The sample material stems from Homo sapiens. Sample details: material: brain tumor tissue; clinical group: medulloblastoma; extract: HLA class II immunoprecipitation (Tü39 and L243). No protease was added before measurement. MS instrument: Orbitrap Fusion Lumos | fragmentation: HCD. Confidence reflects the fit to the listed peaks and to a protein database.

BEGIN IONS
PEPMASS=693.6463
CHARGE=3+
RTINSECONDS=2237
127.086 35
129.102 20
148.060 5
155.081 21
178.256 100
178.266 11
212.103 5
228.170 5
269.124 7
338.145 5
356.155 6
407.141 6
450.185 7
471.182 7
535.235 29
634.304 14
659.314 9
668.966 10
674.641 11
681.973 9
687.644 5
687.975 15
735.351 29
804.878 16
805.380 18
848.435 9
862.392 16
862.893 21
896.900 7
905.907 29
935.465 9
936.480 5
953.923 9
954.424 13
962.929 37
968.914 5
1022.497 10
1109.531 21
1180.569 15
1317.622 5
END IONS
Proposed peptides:
  GPNSDGSFHASSSLTVKSGDE	very high, 99%
Modified residues: none
Precursor mass error: -0.9 ppm
Explained intensity: 74%
Bond coverage: 16 of 20
Neutral mass: 2077.917 Da
Annotated peaks: 127.086 a2, 148.060 y1, 155.081 b2, 212.103 int PN, 228.170 int VK, 269.124 b3, 338.145 b4-H2O, 356.155 b4, 407.141 y4, 450.185 b9++, 471.182 b5, 535.235 y5, 634.304 y6, 659.314 y13++, 674.641 y20+++, 687.644 parent-H2O+++, 687.975 parent-NH3+++, 735.351 y7, 804.878 y16++, 805.380 y16++ M+1, 848.435 y8, 862.392 y17++, 862.893 y17++ M+1, 896.900 y18-H2O++, 905.907 y18++, 935.465 y9, 953.923 y19-H2O++, 954.424 y19-NH3++, 962.929 y19++, 1022.497 y10, 1109.531 y11, 1180.569 y12, 1317.622 y13